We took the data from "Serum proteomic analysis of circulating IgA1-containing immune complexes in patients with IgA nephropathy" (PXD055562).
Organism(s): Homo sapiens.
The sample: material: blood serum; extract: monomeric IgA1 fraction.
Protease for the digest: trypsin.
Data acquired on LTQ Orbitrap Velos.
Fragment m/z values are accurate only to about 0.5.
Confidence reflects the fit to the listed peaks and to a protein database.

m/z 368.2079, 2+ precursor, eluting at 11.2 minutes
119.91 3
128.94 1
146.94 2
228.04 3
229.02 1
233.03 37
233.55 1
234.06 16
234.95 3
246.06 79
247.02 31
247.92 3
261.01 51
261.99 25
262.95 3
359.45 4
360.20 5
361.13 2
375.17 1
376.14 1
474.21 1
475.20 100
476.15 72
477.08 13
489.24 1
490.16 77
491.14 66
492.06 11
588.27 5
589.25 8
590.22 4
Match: SASIMVK 0.65
Measured neutral mass: 734.401 Da
Fragment ions: {"246.06": "b3 or y2", "490.16": "y4 or b5", "589.25": "b6", "360.20": "y3-17", "590.22": "b6 iso1", "146.94": "y1"}